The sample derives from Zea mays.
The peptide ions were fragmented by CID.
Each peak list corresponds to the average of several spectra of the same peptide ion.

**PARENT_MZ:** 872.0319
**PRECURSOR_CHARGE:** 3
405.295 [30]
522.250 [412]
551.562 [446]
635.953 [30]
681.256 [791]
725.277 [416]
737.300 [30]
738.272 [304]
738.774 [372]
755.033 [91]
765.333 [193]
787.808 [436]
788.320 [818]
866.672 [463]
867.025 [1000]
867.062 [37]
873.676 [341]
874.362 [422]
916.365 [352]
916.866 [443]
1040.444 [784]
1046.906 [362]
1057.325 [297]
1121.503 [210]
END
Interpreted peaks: y4 522.250 | y6 765.333 | y9 1040.444 | b13++ 681.256 | b14++ 738.272 | b15++ 787.808 | b20++ 1046.906 | y10-H2O 1121.503 | b18-H2O++ 916.365 | b18-NH3++ 916.866 | b14++ 13C 738.774 | b15++ 13C 788.320
Putative peptide: KGGHESDGYGDEENVSTSDQPYDK, tentative, 60% / something unlisted, tentative, 40%